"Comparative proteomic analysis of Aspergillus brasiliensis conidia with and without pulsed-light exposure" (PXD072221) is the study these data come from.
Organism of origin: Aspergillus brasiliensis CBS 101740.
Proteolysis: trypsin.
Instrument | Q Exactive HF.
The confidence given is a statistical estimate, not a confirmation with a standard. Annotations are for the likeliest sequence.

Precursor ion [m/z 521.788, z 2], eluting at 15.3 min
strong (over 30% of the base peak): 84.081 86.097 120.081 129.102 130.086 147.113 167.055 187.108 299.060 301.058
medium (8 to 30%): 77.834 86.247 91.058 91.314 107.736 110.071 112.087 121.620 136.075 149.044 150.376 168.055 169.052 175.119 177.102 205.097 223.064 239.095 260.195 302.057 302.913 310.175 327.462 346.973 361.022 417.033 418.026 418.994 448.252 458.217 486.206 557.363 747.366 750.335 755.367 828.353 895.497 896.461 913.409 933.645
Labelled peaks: 147.113 is y1 +K; 260.195 is y2 +L; 557.363 is y5 +PTV; 895.497 is y9; 448.252 is y9++; 205.097 is b2 +FG; 486.206 is b5 +GSH; 896.461 is b9; 129.102 is y1-H2O; 130.086 is y1-NH3; 177.102 is a2; 84.081 is imm K-NH3; 86.097 is imm L/I; 110.071 is imm H; 120.081 is imm F
Call: FGGSHPTVLK
Estimated confidence: 0.99
Elemental formula: C48H75N13O13
Calculated mass: 1041.5607 Da
Matched intensity: 42%
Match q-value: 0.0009
Organism: Aspergillus brasiliensis
Neutral mass: 1041.561 Da
Stretches of unproven order: G3-H5, P6-V8